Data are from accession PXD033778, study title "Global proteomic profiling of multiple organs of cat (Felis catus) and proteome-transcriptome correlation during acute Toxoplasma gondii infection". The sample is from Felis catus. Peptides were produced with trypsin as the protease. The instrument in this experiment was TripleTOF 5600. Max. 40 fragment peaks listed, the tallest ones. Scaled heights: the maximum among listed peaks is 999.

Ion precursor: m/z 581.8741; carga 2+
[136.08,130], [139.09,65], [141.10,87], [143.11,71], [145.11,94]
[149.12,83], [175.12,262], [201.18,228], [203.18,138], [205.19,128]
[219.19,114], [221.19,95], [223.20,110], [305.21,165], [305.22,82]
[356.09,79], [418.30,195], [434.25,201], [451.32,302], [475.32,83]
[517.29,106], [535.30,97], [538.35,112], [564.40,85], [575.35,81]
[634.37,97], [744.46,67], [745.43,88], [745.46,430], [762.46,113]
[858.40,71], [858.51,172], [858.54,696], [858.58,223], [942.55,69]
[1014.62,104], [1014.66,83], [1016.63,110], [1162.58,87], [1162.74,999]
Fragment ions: 175.12 y1 | 575.35 y5 | 745.46 y7 | 418.30 b1 | 475.32 b2 | 762.46 b5 | 744.46 b5-H2O | 1162.74 prec
Top candidate: [iTRAQ8plex]-LGISSLIR (very high)
Mods: an iTRAQ 8-plex tag on the N-terminus; Theoretical neutral mass: 1161.7388 Da; Explained intensity: 34%; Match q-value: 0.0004; From protein: Glycogen debranching enzyme (AGL, A0ABI7YP35); Residues: 572-579; Species: Felis catus; Precursor neutral mass: 1161.734 Da; Stretches of unproven order: none